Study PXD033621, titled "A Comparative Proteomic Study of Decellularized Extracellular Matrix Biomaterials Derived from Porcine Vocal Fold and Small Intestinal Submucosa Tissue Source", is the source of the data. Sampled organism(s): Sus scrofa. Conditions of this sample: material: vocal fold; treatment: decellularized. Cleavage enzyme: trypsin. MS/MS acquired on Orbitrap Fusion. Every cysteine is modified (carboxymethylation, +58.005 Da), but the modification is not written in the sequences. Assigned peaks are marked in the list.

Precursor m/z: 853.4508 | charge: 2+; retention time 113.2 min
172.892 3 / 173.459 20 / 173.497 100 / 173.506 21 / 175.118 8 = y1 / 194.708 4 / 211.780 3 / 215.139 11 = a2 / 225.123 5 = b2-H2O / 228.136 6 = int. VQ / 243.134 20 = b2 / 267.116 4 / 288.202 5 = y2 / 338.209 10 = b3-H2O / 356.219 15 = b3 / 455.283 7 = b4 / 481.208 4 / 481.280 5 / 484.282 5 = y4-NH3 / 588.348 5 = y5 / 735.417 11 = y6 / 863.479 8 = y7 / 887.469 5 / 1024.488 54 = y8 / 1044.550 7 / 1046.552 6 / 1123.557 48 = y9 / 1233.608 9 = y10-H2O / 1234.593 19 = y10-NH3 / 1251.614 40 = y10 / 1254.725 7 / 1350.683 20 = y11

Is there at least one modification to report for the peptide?
Modifications to report: none.

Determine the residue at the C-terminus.
R, that is, arginine.

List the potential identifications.
ELLVQVCQFSNVLR
Reliability: 0.99
Alternative assignments: none found

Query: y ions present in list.
y1, y2, y5, y6, y7, y8, y9, y10 and y11.

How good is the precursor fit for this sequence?
Against the calculated m/z of 853.4507, the error is +0.1 ppm.